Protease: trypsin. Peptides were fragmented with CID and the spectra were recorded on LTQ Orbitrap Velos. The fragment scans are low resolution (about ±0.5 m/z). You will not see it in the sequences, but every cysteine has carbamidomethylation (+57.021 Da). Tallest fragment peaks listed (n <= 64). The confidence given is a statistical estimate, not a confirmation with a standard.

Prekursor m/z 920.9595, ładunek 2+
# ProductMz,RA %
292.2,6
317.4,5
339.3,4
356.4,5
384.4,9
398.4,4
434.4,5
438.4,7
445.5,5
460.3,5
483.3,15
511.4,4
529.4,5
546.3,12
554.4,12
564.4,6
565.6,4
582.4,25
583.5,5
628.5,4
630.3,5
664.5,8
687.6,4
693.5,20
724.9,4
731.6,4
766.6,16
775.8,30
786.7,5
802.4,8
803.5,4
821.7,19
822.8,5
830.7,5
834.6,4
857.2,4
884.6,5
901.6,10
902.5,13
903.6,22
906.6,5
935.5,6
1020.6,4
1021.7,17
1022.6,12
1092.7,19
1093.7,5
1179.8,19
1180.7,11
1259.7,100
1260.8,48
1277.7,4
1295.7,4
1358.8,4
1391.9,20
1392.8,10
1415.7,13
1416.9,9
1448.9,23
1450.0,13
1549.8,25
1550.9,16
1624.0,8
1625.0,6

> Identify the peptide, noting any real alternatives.
YQTGPDSAVTQFTQVAK
ID confidence: 99%

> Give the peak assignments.
y15++ 775.8, y15 1549.8, y14 1448.9, y6 693.5, y13 1391.9, y10 1092.7, y11 1179.8, y7 821.7, y9 1021.7, y15 M+1 1550.9, y15-H2O++ 766.6, y14 M+1 1450.0, b9-NH3 902.5, y9 M+1 1022.6, y5 546.3, y11 M+1 1180.7, y13 M+1 1392.8, b9-H2O 901.6, b15 1624.0, b8-H2O 802.4, b15 M+1 1625.0, b2 292.2, y3 317.4, y10 M+1 1093.7, y4 445.5, y7 M+1 822.8, y9++ 511.4, b7-H2O 731.6, b12 1295.7, y14++ 724.9, b10 1020.6

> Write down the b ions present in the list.
b2, b10, b12 and b15.

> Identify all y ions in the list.
y3, y4, y5, y6, y7, y9, y10, y11, y13, y14 and y15.